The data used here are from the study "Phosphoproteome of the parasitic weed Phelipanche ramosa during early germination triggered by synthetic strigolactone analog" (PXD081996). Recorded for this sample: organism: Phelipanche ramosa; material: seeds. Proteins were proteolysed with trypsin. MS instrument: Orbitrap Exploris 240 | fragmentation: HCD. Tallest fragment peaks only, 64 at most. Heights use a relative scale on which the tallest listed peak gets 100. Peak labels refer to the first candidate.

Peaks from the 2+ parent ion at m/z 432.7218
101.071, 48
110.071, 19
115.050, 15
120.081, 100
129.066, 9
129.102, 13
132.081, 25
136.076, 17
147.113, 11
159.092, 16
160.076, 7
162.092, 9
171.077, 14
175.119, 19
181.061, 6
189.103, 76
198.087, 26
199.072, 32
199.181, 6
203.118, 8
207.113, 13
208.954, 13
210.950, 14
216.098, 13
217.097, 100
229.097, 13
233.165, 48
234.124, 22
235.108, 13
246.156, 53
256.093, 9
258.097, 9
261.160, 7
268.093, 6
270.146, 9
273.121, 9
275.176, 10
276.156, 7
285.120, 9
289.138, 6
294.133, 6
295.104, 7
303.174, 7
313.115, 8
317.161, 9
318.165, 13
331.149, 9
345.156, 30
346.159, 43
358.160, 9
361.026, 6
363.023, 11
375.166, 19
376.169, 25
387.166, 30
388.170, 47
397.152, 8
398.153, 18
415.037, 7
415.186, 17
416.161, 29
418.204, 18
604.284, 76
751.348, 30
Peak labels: 120.08 imm F | 604.28 y(5) | 246.16 y(2) | 233.17 a(2) | 751.35 y(6) | 175.12 y(1) | 418.20 y(4) | 159.09 imm W | 261.16 b(2) | 294.13 y(5)-NH3++
Possible peptides:
#1 IFWGDAR | 95%
Modified residues: none; Formula: C41H57N11O10; Monoisotopic mass: 863.4290 Da; Error: +0.1 ppm; Matched intensity: 28%; Backbone bonds with an ion: 5 of 6; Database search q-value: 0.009; Order not shown by the fragments: G4-D5